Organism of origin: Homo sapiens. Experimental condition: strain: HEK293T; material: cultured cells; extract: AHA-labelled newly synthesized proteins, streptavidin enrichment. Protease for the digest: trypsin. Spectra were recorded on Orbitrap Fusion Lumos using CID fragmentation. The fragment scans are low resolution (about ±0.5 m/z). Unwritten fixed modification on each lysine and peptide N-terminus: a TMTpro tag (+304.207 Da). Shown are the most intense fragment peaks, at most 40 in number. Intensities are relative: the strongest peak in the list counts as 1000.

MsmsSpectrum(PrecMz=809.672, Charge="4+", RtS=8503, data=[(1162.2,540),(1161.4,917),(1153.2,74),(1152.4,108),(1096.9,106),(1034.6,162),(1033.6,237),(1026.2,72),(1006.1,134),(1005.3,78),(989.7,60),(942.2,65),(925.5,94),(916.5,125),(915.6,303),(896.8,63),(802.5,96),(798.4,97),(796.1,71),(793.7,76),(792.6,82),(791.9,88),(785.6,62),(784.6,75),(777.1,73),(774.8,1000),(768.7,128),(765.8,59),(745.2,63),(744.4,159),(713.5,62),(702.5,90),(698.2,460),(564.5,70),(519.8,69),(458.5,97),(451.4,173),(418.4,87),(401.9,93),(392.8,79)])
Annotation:
b5^2 401.9
b1 418.4
b6^2 458.5
b4-H2O 713.5
y21-H2O^3 or y6 768.7
y21^3 774.8
b5 802.5
b6 915.6
b6 13C 916.5
y21-H2O^2 1152.4
y21^2 1161.4
Rank 1: LPDTALPTLQNGAAVTDLAWDPFDPHR, tentative